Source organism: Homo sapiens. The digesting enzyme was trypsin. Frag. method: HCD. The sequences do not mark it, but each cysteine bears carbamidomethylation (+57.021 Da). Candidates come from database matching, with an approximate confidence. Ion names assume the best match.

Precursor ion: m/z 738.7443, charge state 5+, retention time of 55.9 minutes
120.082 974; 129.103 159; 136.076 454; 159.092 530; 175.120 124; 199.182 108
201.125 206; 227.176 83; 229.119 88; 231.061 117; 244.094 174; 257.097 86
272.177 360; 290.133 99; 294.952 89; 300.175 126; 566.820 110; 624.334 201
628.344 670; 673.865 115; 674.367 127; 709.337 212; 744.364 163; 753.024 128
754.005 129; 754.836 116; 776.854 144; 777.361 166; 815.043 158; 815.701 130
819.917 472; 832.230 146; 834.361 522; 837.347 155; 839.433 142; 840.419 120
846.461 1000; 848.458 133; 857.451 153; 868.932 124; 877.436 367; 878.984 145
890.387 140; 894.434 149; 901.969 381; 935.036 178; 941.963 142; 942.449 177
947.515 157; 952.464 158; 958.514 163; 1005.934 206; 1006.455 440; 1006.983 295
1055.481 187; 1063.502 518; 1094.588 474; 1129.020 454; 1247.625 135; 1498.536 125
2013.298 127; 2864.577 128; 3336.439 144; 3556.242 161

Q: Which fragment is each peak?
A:
  175.120 y(1)
  566.820 y(9)^2
  624.334 y(10)^2
  673.865 y(11)^2
  819.917 y(13)^2
  877.436 y(14)^2
  941.963 y(15)^2
  1063.502 y(17)^2
  709.337 y(17)^3
  1129.020 y(18)^2
  753.024 y(18)^3
  815.043 y(19)^3
  300.175 b(2)
  744.364 b(6)
  857.451 b(7)
  1247.625 b(10)
  868.932 y(14)-NH3^2
  839.433 b(7)-H2O
  272.177 a(2)
  199.182 internal IL-CO
  201.125 internal LD-CO
  227.176 internal IL
  229.119 internal LD
  244.094 internal NE
  120.082 immonium F
  136.076 immonium Y
  159.092 immonium W
  674.367 y(11)^2 isotope

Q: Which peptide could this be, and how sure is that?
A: WILDTDIFNEWMNEEDYEVDENRKPVSFR
Confidence: 99%
Competing matches: none

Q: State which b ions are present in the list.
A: b2, b6, b7 and b10.

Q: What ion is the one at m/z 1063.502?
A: The peak at m/z 1063.502 belongs to y(17)^2, i.e. the last 17 residues (NEEDYEVDENRKPVSFR), charge 2+.